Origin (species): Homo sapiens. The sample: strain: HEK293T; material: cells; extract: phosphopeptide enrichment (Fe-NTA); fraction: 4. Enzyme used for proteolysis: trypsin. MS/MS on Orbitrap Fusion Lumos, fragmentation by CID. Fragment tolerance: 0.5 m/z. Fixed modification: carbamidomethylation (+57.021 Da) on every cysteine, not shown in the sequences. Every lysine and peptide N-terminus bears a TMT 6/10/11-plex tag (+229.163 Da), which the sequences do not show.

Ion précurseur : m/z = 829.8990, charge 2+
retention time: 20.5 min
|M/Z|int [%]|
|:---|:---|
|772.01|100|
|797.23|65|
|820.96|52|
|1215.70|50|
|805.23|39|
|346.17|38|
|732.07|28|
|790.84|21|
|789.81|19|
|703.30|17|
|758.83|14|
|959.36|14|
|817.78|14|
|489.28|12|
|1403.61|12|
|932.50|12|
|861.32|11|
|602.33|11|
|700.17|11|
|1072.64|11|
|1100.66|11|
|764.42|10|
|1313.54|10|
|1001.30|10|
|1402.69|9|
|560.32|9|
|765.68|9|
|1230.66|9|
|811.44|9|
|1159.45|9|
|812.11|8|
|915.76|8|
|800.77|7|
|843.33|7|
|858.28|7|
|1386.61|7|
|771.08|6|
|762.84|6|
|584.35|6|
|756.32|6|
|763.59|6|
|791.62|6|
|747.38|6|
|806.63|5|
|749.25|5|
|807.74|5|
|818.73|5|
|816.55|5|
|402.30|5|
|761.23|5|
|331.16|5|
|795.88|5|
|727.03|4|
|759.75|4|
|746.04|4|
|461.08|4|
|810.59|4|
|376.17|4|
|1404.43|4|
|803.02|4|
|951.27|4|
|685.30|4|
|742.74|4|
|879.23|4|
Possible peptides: {"TASLTSAAS[Phospho]VDGNR": "99%"}
Modified residues: phosphorylation on S9 | Mass error: -2.5 ppm | Explained intensity: 39% | Cleavages seen: 9 of 13 | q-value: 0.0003 | Species: Homo sapiens
Fragment annotation:
346.17 y3 +GNR
560.32 y5 +VD
331.16 b1 +T
402.30 b2 +A
489.28 b3 +S
602.33 b4 +L
703.30 b5 +T
861.32 b7 +SA
932.50 b8 +A
1313.54 b11 +S[Phospho]VD
700.17 y7-98
858.28 y9-98
959.36 y10-98
1072.64 y11-98
1159.45 y12-98
1230.66 y13-98
584.35 b4-18
685.30 b5-18
1100.66 b10-98
1215.70 b11-98
1386.61 b13-98
820.96 prec-18(2+)